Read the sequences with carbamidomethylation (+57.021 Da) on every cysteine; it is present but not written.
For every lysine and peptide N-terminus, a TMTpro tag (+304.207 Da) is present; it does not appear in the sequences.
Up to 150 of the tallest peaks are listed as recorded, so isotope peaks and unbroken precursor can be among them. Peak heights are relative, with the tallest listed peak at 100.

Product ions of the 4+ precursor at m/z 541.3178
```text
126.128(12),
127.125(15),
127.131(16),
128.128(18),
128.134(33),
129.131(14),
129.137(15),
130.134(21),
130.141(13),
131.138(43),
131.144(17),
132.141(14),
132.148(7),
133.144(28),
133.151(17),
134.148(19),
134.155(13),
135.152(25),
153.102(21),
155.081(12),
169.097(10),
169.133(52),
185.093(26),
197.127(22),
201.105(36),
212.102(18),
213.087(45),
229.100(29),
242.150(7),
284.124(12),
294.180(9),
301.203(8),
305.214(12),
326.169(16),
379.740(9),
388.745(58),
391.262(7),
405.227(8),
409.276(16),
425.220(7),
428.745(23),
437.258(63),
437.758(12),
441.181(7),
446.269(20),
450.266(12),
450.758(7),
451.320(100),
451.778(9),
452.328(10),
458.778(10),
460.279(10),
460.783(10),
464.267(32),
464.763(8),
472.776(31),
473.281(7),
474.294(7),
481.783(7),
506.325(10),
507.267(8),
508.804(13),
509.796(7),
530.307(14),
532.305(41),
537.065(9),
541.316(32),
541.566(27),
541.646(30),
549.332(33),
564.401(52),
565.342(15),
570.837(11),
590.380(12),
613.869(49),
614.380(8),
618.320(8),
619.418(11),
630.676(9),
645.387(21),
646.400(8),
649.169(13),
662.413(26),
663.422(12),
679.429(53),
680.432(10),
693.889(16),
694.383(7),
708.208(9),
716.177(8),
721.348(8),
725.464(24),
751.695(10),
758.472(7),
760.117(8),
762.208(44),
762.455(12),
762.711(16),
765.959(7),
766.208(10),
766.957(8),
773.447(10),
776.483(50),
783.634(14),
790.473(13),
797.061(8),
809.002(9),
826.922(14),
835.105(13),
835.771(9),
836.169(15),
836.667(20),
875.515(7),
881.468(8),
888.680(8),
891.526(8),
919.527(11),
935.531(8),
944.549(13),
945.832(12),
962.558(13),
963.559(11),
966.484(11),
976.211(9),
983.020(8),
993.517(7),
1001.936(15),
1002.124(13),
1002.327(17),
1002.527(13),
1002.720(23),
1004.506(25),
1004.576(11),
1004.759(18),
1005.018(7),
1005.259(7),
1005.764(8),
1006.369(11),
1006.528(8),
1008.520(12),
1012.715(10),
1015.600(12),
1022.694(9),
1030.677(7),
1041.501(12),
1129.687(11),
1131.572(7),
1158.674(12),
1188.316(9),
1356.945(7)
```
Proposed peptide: SR(cit)LQTAPVPMPDLK
Posterior probability: 0.90
PTMs: citrullination on R2
Formula: C84[13C]14H166N20[15N]4O27S
Error: -0.2 ppm
Share of listed intensity explained: 48%
Backbone bonds with an ion: 11 of 13
Protein: Microtubule-associated protein tau (MAPT, P10636)
Protein positions: 558-571
Taxon: Homo sapiens
Stretches of unproven order: S1-R2, P9-M10
Labelled peaks:
reporter ion 126.128
reporter ion 127.125
reporter ion 127.131
reporter ion 128.128
reporter ion 128.134
reporter ion 129.131
reporter ion 129.137
reporter ion 130.134
reporter ion 130.141
reporter ion 131.138
reporter ion 131.144
reporter ion 132.141
reporter ion 132.148
reporter ion 133.144
reporter ion 133.151
reporter ion 134.148
reporter ion 134.155
reporter ion 135.152
int PVP 294.180
intact tag 305.214
int PDL 326.169
y4-H2O^2 379.740
y4^2 388.745
int PVPM 425.220
b5-H2O^2 437.258
b5-H2O^2 13C 437.758
int PMPD 441.181
b5^2 446.269
y1 451.320
b6-H2O^2 472.776
b6-H2O^2 13C 473.281
b6^2 481.783
b7^2 530.307
b2-NH3 532.305
precursor-NH3^4 537.065
precursor^4 541.316
precursor^4 13C 541.566
b2 549.332
y2 564.401
b8-H2O^2 570.837
b3-NH3 645.387
b3 662.413
b3 13C 663.422
y3 679.429
y3 13C 680.432
b10^2 693.889
y4-H2O 758.472
b4-NH3 773.447
y4 776.483
b4 790.473
b5 891.526
b6-H2O 944.549
b6 962.558
b6 13C 963.559
y6 1004.576
b8 1158.674

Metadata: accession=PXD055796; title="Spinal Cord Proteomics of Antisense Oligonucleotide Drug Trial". The biological source of the sample is Homo sapiens. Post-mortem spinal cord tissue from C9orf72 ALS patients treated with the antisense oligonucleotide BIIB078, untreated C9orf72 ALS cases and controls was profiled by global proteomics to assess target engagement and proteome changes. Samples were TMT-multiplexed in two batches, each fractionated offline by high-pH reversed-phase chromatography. Proteolytic enzyme: trypsin. The mass spectrometer used was Orbitrap Astral, with HCD as the fragmentation method.